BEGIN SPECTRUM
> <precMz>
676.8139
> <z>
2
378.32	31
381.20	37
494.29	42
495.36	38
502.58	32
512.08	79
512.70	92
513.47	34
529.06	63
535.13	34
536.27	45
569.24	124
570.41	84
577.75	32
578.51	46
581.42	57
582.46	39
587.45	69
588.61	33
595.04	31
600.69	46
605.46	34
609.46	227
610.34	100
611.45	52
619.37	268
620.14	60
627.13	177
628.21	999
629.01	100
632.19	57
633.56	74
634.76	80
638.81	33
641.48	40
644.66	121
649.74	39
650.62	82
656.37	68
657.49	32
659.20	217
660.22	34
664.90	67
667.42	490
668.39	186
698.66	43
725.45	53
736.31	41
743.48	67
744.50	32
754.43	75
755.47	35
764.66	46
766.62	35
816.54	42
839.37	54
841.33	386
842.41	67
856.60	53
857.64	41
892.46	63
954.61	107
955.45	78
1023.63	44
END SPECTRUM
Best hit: TPSLLSSPGNS[Phospho]GR
Match confidence: weak
Not ruled out: TPSLLSS[Phospho]PGNSGR - weak
Localization is not certain.
Neutral mass: 1351.613 Da
Assignments (best match):
* 667.42 = y6
* 754.43 = y7
* 841.33 = y8
* 656.37 = y7-H3PO4
* 736.31 = y7-H2O
* 743.48 = y8-H3PO4
* 856.60 = y9-H3PO4
* 581.42 = b6-H2O
* 1023.63 = b11-H3PO4
* 569.24 = y6-H3PO4 or y11-H2O 2+
* 954.61 = y9 or b10
* 628.21 = prec-H3PO4 2+
* 657.49 = y7-H3PO4 M+1
* 668.39 = y6 M+1
* 744.50 = y8-H3PO4 M+1
* 755.47 = y7 M+1
* 842.41 = y8 M+1

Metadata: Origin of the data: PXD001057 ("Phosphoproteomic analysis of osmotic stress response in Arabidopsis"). Sample from Arabidopsis thaliana. Sample conditions: strain: Columbia-0; genotype: wild type; time: 10 d growth, 5 min treatment; medium: modified Murashige and Skoog liquid medium with 1% sucrose; extract: soluble fraction, phosphopeptides enriched by TiO2; fraction: SCX fraction 5. The measurements were made on LTQ Orbitrap. Fragments were measured at unit resolution, so match them within 0.5 m/z.